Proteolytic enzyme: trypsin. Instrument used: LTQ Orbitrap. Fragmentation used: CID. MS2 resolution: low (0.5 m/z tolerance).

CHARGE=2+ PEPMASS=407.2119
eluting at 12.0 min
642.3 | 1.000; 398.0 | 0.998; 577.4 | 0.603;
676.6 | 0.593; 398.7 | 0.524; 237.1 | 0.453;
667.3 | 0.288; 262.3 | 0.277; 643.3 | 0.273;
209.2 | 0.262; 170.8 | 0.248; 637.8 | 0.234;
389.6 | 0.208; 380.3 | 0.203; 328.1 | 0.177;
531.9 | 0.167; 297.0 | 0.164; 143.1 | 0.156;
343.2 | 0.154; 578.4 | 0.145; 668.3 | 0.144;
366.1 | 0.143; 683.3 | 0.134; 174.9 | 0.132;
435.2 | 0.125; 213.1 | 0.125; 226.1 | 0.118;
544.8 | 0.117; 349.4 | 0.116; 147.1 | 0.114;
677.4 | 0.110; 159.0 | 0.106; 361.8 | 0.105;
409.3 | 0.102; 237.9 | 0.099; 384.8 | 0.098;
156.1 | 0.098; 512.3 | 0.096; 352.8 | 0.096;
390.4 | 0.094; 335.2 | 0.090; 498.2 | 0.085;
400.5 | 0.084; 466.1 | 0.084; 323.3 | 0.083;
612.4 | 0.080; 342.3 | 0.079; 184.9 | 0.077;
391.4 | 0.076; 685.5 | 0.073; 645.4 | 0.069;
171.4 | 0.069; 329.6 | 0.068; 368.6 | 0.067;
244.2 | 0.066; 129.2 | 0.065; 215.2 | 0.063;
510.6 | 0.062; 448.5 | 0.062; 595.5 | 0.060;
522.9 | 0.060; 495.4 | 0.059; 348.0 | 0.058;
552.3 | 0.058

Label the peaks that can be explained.
129.2 = y1-H2O, 147.1 = y1, 209.2 = a2, 237.1 = b2, 244.2 = y2-H2O, 262.3 = y2, 366.1 = b3, 398.0 = precursor-H2O 2+, 435.2 = b4-H2O, 552.3 = b5, 577.4 = y5, 578.4 = y5 M+1, 667.3 = b6, 668.3 = b6 M+1, 676.6 = y6

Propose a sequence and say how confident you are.
HVESVDK 95%

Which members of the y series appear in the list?
y1, y2, y5 and y6.

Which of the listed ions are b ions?
b2, b3, b5 and b6.